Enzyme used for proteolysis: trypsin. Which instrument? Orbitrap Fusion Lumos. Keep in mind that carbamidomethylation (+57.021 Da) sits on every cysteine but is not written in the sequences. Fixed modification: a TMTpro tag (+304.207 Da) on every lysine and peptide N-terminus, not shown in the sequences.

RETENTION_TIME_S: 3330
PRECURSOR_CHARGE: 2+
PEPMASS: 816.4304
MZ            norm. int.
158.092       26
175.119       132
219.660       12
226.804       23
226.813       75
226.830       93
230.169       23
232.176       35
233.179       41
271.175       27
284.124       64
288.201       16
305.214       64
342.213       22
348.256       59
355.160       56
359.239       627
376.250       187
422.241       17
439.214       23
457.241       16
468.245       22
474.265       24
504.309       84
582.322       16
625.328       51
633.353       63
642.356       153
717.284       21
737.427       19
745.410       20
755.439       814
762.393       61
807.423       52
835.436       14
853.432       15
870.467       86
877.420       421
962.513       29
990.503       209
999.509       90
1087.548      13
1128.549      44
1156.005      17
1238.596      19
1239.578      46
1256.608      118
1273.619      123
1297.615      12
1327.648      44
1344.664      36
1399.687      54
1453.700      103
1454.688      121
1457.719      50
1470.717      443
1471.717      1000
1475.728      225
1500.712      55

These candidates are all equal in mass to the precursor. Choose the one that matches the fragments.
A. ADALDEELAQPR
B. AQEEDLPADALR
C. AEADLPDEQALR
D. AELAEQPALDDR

B, AQEEDLPADALR.

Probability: 0.99
Assigned peaks: y7 = 755.439 | y3 = 359.239 | b5 = 877.420 | b6 = 990.503 | b1 = 376.250 | y6 = 642.356 | y1 = 175.119 | b9 = 1273.619 | y11 = 1256.608 | y9 = 999.509 | y8 = 870.467 | b2 = 504.309 | int. PAD = 284.124 | whole tag = 305.214 | b3 = 633.353 | b4 = 762.393 | a1 = 348.256 | int. PADA = 355.160 | parent-H2O 2+ = 807.423 | y6-NH3 = 625.328 | y11-NH3 = 1239.578 | y10 = 1128.549 | b10 = 1344.664 | a6 = 962.513 | y2-NH3 = 271.175 | y1-NH3 = 158.092 | y4 = 474.265 | y3-NH3 = 342.213 | int. PADAL = 468.245 | y11-H2O = 1238.596 | y7-H2O = 737.427 | y2 = 288.201 | y4-NH3 = 457.241 | y8-NH3 = 853.432 | b7 = 1087.548